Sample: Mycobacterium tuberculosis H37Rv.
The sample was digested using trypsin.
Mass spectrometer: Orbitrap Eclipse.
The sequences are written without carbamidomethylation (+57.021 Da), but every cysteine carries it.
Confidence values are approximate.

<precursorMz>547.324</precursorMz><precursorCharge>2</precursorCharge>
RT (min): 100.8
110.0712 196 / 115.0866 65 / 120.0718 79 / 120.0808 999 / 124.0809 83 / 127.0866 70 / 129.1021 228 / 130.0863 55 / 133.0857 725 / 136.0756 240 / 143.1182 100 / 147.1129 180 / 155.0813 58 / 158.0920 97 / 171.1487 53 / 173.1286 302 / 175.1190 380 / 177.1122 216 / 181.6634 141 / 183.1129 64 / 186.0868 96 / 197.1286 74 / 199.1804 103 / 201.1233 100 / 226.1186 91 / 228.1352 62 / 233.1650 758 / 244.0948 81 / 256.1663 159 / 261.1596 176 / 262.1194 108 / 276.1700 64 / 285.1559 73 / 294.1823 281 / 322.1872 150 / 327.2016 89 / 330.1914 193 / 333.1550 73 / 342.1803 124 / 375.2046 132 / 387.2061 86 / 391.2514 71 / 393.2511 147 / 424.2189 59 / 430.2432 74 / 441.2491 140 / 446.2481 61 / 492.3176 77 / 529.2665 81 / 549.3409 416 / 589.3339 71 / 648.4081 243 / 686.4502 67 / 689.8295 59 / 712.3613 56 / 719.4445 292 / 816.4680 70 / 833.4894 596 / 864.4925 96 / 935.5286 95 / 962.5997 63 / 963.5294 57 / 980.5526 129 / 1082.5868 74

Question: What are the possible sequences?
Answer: LFNAVGVVFK
Confidence: confident

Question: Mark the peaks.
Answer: 120.0808 (immonium F); 233.1650 (a2); 833.4894 (y8); 549.3409 (y5); 719.4445 (y7); 294.1823 (y2); 648.4081 (y6); 129.1021 (y1-H2O); 147.1129 (y1); 261.1596 (b2); 256.1663 (int(VGV)); 393.2511 (y3); 375.2046 (b3); 980.5526 (y9); 342.1803 (int(NAVG)); 262.1194 (int(FN)); 158.0920 (int(NA-CO)); 186.0868 (int(NA)); 327.2016 (int(AVGV)); 492.3176 (y4); 333.1550 (int(FNA)); 285.1559 (int(NAV)); 816.4680 (y8-NH3); 276.1700 (y2-H2O); 228.1352 (int(AVG)); 963.5294 (y9-NH3); 130.0863 (y1-NH3)

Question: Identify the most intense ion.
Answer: m/z 120.0808 represents immonium F, namely the immonium ion of phenylalanine.

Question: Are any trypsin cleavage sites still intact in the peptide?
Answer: No missed cleavages.